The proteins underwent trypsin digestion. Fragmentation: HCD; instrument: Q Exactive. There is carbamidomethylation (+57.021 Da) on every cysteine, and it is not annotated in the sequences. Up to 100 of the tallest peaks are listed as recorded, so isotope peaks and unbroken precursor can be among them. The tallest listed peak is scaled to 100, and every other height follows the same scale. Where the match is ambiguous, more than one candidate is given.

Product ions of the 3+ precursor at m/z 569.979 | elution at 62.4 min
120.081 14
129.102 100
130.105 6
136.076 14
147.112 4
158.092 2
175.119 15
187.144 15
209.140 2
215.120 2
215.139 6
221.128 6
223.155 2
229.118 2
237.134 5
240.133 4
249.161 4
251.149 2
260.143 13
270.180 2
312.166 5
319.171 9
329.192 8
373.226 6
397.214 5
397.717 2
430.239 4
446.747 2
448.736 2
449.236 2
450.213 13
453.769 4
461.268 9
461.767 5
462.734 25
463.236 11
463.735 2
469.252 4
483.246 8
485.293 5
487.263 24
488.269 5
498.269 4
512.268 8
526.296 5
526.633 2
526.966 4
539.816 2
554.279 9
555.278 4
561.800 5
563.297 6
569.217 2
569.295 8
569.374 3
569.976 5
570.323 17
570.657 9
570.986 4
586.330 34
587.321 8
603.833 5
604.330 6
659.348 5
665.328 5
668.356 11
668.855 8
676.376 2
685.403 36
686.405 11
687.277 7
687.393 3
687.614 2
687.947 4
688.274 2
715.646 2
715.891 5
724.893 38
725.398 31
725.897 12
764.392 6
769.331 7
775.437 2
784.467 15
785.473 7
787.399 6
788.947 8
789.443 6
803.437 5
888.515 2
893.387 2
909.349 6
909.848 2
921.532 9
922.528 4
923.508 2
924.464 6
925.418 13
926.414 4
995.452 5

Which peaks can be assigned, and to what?
y_1 +R (175.119) | y_3 +PG (329.192) | y_4 +T (430.239) | y_5 +G (487.263) | y_6 +V (586.330) | y_7 +V (685.403) | y_8 +V (784.467) | y_9 +H (921.532) | y_9++ (461.268) | y_12++ +EGV (603.833) | y_13++ +E (668.356) | y_14++ +L (724.893) | y_15++ +K (788.947) | y_15+++ (526.296) | b_2 +MK (260.143) | b_3 +L (373.226) | b_7 (787.399) | b_8 +H (924.464) | b_8++ (462.734) | b_9++ +V (512.268) | b_10++ +V (561.800) | y_1-NH3 (158.092) | y_3-NH3 (312.166) | y_5-H2O (469.252) | y_13-H2O++ (659.348) | y_14-H2O++ (715.891) | p+++ (569.976) | int. VH-CO (209.140) | int. VH (237.134) | y_9++ iso1 (461.767) | b_8++ iso1 (463.236) | b_8++ iso2 (463.735) | y_5 iso1 (488.269) | y_15+++ iso1 (526.633) | y_15+++ iso2 (526.966) | y_12++ iso1 (604.330) | y_13++ iso1 (668.855) | y_7 iso1 (686.405) | y_14++ iso1 (725.398) | y_14++ iso2 (725.897) | y_8 iso1 (785.473) | y_15++ iso1 (789.443) | y_9 iso1 (922.528)

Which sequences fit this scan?
MKLEEGVHVVVGTPGR [near certain, 99%]